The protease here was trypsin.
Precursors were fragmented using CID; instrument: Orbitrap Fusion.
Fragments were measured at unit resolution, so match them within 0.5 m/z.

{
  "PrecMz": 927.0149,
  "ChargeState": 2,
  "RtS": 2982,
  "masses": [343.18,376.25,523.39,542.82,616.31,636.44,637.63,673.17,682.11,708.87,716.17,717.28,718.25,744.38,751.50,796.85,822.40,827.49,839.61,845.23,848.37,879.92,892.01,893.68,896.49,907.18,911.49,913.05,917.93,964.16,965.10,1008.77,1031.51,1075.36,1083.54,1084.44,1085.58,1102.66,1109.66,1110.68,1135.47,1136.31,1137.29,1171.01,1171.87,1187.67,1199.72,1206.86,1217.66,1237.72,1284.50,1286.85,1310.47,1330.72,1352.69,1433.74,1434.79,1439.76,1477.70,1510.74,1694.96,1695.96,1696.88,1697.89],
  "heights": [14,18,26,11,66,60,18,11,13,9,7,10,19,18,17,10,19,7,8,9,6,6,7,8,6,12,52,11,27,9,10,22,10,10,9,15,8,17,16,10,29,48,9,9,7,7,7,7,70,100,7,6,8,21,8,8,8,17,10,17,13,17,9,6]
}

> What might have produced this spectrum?
1. [TMT6plex]-LASDGATWADIFK[TMT6plex] | 0.99

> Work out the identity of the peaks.
343.18 b1, 376.25 y1, 523.39 y2, 616.31 b4, 636.44 y3, 637.63 y3 isotope, 744.38 b6, 751.50 y4, 822.40 y5, 827.49 b7-H2O, 917.93 precursor-H2O++, 1031.51 b8, 1102.66 b9, 1109.66 y7, 1110.68 y7 isotope, 1199.72 b10-H2O, 1217.66 b10, 1237.72 y9, 1330.72 b11, 1352.69 y10, 1439.76 y11, 1477.70 b12, 1510.74 y12

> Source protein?
Putative phospholipase B-like 2 (PLBD2, Q8NHP8), residues 355 to 367.